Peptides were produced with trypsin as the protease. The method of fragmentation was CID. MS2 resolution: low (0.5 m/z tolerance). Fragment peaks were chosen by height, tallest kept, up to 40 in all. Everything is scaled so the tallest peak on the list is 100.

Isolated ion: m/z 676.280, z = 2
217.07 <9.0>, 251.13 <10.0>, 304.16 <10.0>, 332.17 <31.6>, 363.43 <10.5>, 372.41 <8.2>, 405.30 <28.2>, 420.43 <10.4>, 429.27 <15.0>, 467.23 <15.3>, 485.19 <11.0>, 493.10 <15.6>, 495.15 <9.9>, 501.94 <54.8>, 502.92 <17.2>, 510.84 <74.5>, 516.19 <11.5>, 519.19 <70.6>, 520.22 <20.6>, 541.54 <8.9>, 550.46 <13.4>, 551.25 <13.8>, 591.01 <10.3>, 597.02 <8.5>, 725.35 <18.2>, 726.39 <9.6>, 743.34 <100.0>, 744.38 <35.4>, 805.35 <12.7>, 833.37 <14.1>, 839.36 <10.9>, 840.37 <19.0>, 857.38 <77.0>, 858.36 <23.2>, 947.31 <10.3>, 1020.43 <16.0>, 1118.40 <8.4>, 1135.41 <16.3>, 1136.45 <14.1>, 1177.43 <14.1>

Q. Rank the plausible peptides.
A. SEDYNSHNTER - near certain, 99%

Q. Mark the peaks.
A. 217.07 (b2), 304.16 (y2 or a3), 332.17 (b3), 372.41 (y6(2+)), 405.30 (y3), 429.27 (y7(2+)), 467.23 (a4), 495.15 (b4), 501.94 (y8-H2O(2+)), 510.84 (y8(2+)), 519.19 (y4), 520.22 (y4 isotope), 725.35 (y6-H2O), 726.39 (y6-H2O isotope), 743.34 (y6), 744.38 (y6 isotope), 805.35 (a7), 833.37 (b7), 839.36 (y7-H2O), 840.37 (y7-NH3), 857.38 (y7), 858.36 (y7 isotope), 947.31 (b8), 1020.43 (y8), 1118.40 (y9-NH3), 1135.41 (y9), 1136.45 (y9 isotope), 1177.43 (b10)

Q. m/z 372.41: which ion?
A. That's y6(2+) at m/z 372.41, in other words the last 6 residues (SHNTER), charge 2+.

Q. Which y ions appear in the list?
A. y3, y4, y6, y7, y8 and y9.

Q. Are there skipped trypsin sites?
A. The peptide contains none.